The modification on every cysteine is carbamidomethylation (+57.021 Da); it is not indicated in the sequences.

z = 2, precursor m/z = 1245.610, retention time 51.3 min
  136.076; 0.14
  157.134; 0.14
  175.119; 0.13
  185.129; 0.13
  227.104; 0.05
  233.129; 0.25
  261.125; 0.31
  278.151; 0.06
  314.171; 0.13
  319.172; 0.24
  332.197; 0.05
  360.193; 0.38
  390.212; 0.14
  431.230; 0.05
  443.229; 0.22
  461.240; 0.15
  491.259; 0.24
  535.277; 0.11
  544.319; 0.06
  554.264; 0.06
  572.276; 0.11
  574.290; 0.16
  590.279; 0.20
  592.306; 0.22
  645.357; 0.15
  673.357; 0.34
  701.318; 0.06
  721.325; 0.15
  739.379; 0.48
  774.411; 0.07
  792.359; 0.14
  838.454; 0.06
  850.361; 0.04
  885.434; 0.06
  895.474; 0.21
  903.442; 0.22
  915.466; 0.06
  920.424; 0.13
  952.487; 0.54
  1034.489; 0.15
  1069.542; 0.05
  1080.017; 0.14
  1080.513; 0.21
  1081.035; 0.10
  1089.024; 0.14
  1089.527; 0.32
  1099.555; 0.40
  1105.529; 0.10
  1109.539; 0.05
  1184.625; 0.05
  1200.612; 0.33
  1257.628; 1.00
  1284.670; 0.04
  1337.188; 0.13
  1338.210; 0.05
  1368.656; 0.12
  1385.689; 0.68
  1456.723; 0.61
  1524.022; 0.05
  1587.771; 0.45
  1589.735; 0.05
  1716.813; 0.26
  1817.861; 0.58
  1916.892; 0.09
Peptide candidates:
1) ALEPYVTEMAQGTFGGVFTTAGSR, probability 99%
Calculated monoisotopic mass: 2489.1897 Da; Explained intensity: 83%; Cleavages seen: 20 of 23; Protein's organism: Homo sapiens; Precursor neutral mass: 2489.205 Da
Ion assignments: 175.12 y1 +R, 319.17 y3 +GS, 390.21 y4 +A, 491.26 y5 +T, 592.31 y6 +T, 739.38 y7 +F, 838.45 y8 +V, 895.47 y9 +G, 952.49 y10 +G, 1099.56 y11 +F, 1200.61 y12 +T, 1257.63 y13 +G, 1385.69 y14 +Q, 1456.72 y15 +A, 1587.77 y16 +M, 1716.81 y17 +E, 1817.86 y18 +T, 1089.02 y21^2+ +PYV, 185.13 b2 +AL, 314.17 b3 +E, 574.29 b5 +PY, 673.36 b6 +V, 774.41 b7 +T, 903.44 b8 +E, 1034.49 b9 +M, 1105.53 b10 +A, 1368.66 y14-NH3, 1080.02 y21-H2O^2+, 1080.51 y21-NH3^2+, 885.43 b8-H2O, 157.13 a2, 227.10 internal EP, 233.13 internal PY-CO, 261.13 internal PY, 360.19 internal PYV, 461.24 internal PYVT, 721.33 internal PYVTEM, 136.08 imm. Y, 1089.53 y21^2+ 13C

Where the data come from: Species sampled: Homo sapiens. Proteolytic enzyme: trypsin. Dissociation method: HCD.